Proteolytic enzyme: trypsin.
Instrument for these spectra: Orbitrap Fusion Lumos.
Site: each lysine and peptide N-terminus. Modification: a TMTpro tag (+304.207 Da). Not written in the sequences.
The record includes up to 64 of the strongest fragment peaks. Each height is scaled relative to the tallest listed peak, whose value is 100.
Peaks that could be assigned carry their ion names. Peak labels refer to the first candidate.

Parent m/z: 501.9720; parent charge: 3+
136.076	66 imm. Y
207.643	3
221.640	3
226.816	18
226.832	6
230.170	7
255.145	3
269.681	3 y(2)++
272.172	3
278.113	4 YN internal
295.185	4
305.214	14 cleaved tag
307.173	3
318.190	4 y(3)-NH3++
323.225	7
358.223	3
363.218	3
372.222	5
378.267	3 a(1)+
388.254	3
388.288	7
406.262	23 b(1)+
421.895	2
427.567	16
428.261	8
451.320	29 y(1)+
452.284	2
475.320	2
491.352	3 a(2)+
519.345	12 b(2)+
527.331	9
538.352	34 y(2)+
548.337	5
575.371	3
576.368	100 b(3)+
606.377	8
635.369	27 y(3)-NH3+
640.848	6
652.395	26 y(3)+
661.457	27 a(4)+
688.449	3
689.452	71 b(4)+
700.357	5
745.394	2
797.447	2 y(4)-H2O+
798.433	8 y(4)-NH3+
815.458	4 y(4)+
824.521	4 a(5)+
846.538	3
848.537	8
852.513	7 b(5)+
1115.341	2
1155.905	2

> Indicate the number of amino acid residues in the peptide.
Residue count: 8.

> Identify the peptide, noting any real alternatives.
TIGLYNSK
Match confidence: 0.99

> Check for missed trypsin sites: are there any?
No, none.

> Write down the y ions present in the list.
y1, y2, y3 and y4.